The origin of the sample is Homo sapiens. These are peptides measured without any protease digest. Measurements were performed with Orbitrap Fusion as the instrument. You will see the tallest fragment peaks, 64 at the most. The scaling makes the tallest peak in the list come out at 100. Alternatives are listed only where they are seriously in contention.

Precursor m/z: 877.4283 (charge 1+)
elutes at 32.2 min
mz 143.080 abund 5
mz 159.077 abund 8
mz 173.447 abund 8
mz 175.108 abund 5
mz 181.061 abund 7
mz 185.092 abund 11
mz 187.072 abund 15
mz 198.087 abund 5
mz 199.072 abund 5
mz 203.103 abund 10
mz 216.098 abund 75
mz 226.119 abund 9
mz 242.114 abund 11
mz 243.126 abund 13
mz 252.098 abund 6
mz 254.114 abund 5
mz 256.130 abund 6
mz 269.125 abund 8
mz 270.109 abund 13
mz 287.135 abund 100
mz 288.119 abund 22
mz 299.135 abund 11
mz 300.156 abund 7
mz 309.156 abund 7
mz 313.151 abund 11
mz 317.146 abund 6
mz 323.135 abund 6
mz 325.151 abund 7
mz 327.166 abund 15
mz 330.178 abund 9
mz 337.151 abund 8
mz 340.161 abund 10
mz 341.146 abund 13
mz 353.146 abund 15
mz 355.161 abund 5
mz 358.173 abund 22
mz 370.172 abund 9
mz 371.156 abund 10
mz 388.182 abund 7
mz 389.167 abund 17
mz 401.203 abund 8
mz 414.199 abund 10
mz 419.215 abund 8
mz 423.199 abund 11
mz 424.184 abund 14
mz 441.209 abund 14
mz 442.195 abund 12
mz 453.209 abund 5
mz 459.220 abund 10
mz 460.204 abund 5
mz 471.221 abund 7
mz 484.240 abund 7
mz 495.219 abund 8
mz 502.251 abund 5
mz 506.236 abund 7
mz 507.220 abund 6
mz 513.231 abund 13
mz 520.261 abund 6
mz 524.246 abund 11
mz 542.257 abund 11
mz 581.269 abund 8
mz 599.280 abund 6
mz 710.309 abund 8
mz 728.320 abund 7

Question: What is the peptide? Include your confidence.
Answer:
#1 SQAATTGEL (prob. 99%)

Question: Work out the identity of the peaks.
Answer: {"419.22": "y(4)", "520.26": "y(5)", "216.10": "b(2)", "287.14": "b(3)", "358.17": "b(4)", "459.22": "b(5)", "300.16": "y(3)-H2O", "401.20": "y(4)-H2O", "502.25": "y(5)-H2O", "340.16": "b(4)-H2O", "341.15": "b(4)-NH3", "441.21": "b(5)-H2O", "442.20": "b(5)-NH3", "542.26": "b(6)-H2O", "599.28": "b(7)-H2O", "728.32": "b(8)-H2O", "330.18": "a(4)", "143.08": "AA internal", "159.08": "TG internal", "175.11": "TT-CO internal", "185.09": "TT-H2O internal", "187.07": "GE internal", "203.10": "TT internal", "270.11": "TGE-H2O internal", "288.12": "TGE internal", "389.17": "TTGE internal"}

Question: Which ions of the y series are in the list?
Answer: y4 and y5.

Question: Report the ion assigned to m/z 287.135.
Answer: You are looking at b(3) at m/z 287.135, which corresponds to the first 3 residues (SQA), charge 1+.